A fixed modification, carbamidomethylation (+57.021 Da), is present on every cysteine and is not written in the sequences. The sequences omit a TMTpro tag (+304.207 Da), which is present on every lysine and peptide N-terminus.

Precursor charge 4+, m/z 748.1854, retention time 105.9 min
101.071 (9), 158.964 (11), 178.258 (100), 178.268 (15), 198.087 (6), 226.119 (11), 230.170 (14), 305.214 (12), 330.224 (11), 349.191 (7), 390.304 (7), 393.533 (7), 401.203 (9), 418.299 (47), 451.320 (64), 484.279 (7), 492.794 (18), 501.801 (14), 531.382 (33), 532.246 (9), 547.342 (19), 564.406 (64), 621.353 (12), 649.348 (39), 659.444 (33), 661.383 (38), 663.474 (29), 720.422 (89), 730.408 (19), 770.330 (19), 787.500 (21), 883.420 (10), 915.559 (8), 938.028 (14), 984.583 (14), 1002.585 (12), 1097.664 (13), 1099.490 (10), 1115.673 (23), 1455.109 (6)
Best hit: LLQQQSLPQTGEQELESLVLK
How sure: 99%
Could also be: none
Mass error: +4.4 ppm
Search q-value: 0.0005
Source protein: Phosphatidylinositol 3,4,5-trisphosphate 5-phosphatase 2 (Inppl1, Q6P549)
Location: 247-267
Protein's organism: Mus musculus
Neutral mass: 2988.712 Da
Order not fixed by the main ion series: P8-L18
Interpreted peaks:
  451.320 y1
  564.406 y2
  663.474 y3
  938.028 y14++
  418.299 b1
  531.382 b2
  659.444 b3
  787.500 b4
  915.559 b5
  1002.585 b6
  1115.673 b7
  984.583 b6-H2O
  1097.664 b7-H2O
  390.304 a1
  226.119 int(PQ)
  101.071 imm(Q)
  305.214 tag ion

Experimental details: Organism: Mus musculus. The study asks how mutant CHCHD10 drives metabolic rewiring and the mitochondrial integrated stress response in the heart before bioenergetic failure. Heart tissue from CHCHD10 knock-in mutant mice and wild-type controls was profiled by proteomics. Recorded for this sample: material: heart. The protease here was trypsin. Instrument: Orbitrap Fusion Lumos (fragmentation by HCD).